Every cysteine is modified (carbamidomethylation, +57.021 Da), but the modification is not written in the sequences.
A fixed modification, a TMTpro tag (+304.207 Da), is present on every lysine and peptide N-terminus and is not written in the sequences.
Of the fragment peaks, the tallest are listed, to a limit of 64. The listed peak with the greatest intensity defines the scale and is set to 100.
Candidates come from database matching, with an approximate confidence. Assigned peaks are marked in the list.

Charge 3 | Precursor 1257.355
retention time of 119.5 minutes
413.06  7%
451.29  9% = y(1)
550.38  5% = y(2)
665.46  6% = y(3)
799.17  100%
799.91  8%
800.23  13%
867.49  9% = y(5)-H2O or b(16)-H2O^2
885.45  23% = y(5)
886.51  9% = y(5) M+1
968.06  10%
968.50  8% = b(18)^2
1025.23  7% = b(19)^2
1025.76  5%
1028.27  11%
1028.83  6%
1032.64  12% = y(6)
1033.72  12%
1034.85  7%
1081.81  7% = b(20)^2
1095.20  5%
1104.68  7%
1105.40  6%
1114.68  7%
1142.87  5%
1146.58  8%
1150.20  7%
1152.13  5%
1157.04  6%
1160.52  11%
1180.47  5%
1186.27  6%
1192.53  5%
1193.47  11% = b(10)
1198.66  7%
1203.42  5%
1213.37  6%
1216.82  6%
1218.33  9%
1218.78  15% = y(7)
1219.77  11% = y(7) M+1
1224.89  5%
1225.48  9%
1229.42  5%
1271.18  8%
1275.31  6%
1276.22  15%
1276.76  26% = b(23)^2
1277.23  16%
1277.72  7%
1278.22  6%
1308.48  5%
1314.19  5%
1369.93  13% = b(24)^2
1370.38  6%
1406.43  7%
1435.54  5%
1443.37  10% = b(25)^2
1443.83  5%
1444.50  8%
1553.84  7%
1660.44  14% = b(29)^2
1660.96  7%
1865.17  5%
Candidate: MVVGASGGTQ[Deamidated]ITTATALAIIYNLWFGYDVK (prob. 50%); else MVVGASGGTQITTATALAIIYN[Deamidated]LWFGYDVK (prob. 10%); else MVVGASGGTQITTATALAIIYNLWFGYDVK selected as M+1 (prob. 10%); else something unlisted (prob. 30%)
Precursor neutral mass: 3769.043 Da

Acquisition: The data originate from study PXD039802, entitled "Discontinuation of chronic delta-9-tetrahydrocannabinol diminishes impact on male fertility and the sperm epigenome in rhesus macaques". Source organism: Macaca mulatta. Sample conditions: run type: fraction series; material: seminal fluid; mixed conditions: pre-THC, moderate THC, heavy THC and post-discontinuation samples plus pooled reference. Protease used: trypsin. The mass spectrometer used for acquisition was Orbitrap Fusion. MS2 resolution: low (0.5 m/z tolerance).